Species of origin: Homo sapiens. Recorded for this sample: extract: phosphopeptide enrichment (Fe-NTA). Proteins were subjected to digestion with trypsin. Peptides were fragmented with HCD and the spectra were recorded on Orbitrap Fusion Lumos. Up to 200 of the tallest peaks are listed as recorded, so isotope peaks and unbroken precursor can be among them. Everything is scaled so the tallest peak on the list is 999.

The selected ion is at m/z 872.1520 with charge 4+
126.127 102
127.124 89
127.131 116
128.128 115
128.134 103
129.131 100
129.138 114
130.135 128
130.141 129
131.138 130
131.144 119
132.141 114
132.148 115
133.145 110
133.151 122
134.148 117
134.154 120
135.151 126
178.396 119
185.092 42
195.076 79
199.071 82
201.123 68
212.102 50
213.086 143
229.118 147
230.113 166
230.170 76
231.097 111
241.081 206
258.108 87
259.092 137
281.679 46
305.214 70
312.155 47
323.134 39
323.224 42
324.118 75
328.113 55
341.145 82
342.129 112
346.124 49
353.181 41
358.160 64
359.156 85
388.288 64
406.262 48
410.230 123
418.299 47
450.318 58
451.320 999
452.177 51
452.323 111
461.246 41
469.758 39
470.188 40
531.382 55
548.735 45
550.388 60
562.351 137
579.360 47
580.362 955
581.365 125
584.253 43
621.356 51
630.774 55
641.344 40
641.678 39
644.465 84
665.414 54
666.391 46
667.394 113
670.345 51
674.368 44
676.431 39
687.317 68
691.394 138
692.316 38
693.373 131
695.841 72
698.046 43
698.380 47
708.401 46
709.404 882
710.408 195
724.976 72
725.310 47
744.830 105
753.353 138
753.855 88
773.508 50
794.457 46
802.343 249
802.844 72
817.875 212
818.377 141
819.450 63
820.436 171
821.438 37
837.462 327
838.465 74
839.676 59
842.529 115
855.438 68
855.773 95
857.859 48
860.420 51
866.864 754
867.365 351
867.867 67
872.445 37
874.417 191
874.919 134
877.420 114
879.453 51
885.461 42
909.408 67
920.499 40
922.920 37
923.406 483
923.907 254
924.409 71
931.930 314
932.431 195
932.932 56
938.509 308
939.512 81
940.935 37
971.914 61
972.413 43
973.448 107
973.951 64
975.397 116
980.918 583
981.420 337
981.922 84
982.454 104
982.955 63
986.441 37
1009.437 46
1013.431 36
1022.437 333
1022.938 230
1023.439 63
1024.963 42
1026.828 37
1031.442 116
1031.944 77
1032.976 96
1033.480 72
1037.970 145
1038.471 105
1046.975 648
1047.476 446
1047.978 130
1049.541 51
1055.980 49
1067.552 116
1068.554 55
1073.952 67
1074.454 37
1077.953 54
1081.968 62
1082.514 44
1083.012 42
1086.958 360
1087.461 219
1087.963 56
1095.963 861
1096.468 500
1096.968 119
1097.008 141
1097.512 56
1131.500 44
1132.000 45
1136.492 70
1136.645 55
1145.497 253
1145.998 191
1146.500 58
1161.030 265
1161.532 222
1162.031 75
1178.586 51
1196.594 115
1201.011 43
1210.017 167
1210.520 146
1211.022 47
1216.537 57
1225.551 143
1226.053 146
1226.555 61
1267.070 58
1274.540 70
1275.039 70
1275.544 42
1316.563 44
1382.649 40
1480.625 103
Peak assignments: y1 +K(tmtpro) (451.320); y2 +E (580.362); y3 +E (709.404); y4 +Q (837.462); y5 +T (938.509); y5++ (469.758); y6 +E (1067.552); y7 +E (1196.594); b1 +(tmtpro)-T (406.262); b4 +ATD (693.373); b6 +S(ph)D (975.397); b8++ +ER (630.774); b9++ +I (687.317); b10++ +D (744.830); b11++ +D (802.343); b12++ +E (866.864); b13++ +I (923.406); b14++ +D (980.918); b15++ +T (1031.442); b16++ +E (1095.963); b17++ +V (1145.497); b18++ +E (1210.017); b19++ +E (1274.540); y2-H2O (562.351); y2-H2O++ (281.679); y3-H2O (691.394); y4-H2O (819.450); y4-NH3 (820.436); y4-H2O++ (410.230); y5-H2O (920.499); y5-NH3++ (461.246); y6-H2O (1049.541); y7-H2O (1178.586); b10-H3PO4++ (695.841); b11-H3PO4++ (753.353); b12-H3PO4++ (817.875); b12-H2O++ (857.859); b13-H3PO4++ (874.417); b14-H3PO4++ (931.930); b14-H2O++ (971.914); b15-H3PO4++ (982.454); b15-H2O++ (1022.437); b16-H3PO4++ (1046.975); b16-H2O++ (1086.958); b17-H2O++ (1136.492); b18-H3PO4++ (1161.030); b18-H2O++ (1201.011); b19-H3PO4++ (1225.551); internal-ID-CO (201.123); internal-TQ-H2O (212.102); internal-TE-H2O (213.086); internal-ID (229.118); internal-TQ (230.113); internal-TE (231.097); internal-EE-H2O (241.081); internal-QE (258.108); internal-EE (259.092); internal-DTE-H2O (328.113); internal-ETQ-H2O (341.145); internal-DTE (346.124); internal-DEI (358.160); internal-ETQ (359.156); cleaved tag (305.214); reporter ion (126.127); reporter ion (127.124); reporter ion (127.131); reporter ion (128.128); reporter ion (128.134); reporter ion (129.131); reporter ion (129.138); reporter ion (130.135); reporter ion (130.141); reporter ion (131.138); reporter ion (131.144); reporter ion (132.141); reporter ion (132.148); reporter ion (133.145); reporter ion (133.151); reporter ion (134.148); reporter ion (134.154); reporter ion (135.151); y1 13C (452.323); y2 13C (581.365); y3 13C (710.408); b11-H3PO4++ 13C (753.855); b11++ 13C (802.844); b12-H3PO4++ 13C (818.377); y4-NH3 13C (821.438); y4 13C (838.465); b12++ 13C (867.365); b12++ 13C2 (867.867); b13-H3PO4++ 13C (874.919); b13++ 13C (923.907); b13++ 13C2 (924.409); b14-H3PO4++ 13C (932.431); b14-H3PO4++ 13C2 (932.932); y5 13C (939.512); b14-H2O++ 13C (972.413); b14++ 13C (981.420); b14++ 13C2 (981.922); b15-H3PO4++ 13C (982.955); b15-H2O++ 13C (1022.938); b15-H2O++ 13C2 (1023.439); b15++ 13C (1031.944); b16-H3PO4++ 13C (1047.476); b16-H3PO4++ 13C2 (1047.978); y6 13C (1068.554); b16-H2O++ 13C (1087.461); b16-H2O++ 13C2 (1087.963); b16++ 13C (1096.468); b16++ 13C2 (1096.968); b17++ 13C (1145.998); b17++ 13C2 (1146.500); b18-H3PO4++ 13C (1161.532); b18-H3PO4++ 13C2 (1162.031); b18++ 13C (1210.520); b18++ 13C2 (1211.022); b19-H3PO4++ 13C (1226.053); b19-H3PO4++ 13C2 (1226.555); b19++ 13C (1275.039); b19++ 13C2 (1275.544)
Peptide: (tmtpro)-TATDS(ph)DERIDDEIDTEVEETQEEK(tmtpro) - 95%
Mods: a TMTpro tag on the N-terminus, phosphorylation on S5 and a TMTpro tag on K24
Formula: C127[13C]14H228N31[15N]4O64P
Calculated mass: 3484.5751 Da
Matched intensity: 81%
Bond coverage: 19 of 23
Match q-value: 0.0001
Organism: Homo sapiens
Neutral mass: 3484.579 Da
Residues whose order the peaks leave open: A2-D4, S5-D6, E7-R8